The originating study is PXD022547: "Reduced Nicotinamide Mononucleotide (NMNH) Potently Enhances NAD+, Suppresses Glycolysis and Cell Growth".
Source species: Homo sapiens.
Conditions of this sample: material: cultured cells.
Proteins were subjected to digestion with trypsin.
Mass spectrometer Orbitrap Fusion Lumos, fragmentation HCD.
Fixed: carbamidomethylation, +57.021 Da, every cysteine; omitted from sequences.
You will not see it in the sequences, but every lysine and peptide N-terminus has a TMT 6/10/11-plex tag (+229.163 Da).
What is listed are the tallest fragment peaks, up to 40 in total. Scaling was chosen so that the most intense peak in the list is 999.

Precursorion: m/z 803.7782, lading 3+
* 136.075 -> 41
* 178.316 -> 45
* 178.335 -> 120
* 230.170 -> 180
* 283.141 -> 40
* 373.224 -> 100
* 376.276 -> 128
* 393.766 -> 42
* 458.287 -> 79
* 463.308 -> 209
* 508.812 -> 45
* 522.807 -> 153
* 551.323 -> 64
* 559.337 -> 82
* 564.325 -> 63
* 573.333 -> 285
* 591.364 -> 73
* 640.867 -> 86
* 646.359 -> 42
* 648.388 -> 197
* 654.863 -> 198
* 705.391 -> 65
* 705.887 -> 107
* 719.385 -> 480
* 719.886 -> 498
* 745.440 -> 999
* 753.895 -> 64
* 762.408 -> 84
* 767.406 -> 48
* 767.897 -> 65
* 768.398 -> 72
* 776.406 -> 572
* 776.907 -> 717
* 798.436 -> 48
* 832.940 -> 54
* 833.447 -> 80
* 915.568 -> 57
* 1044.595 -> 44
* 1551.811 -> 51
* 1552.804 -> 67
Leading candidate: KQAEETYENIPGQSK
Estimated confidence: confident
Runners-up: -
Modified residues: only the fixed ones
Formula: C97[13C]12H176N23[15N]3O34
Mass error: -1.2 ppm
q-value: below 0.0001
From protein: Importin-5 (IPO5, O00410)
Protein's organism: Homo sapiens
Precursor neutral mass: 2408.313 Da
Stretches of unproven order: K1-A3
Identified fragments: imm. Y = 136.075; whole tag = 230.170; int(PGQ) = 283.141; y5(2+) = 373.224; y1 = 376.276; b3(2+) = 393.766; b4(2+) = 458.287; y2 = 463.308; b5(2+) = 522.807; b6-H2O(2+) = 564.325; b6(2+) = 573.333; y3 = 591.364; y4 = 648.388; b7(2+) = 654.863; b8(2+) = 719.385; b8(2+)+i = 719.886; y5 = 745.440; b9-H2O(2+) = 767.406; b9-NH3(2+) = 767.897; b9-NH3(2+)+i = 768.398; b9(2+) = 776.406; b9(2+)+i = 776.907; b4 = 915.568; b9 = 1551.811; b9+i = 1552.804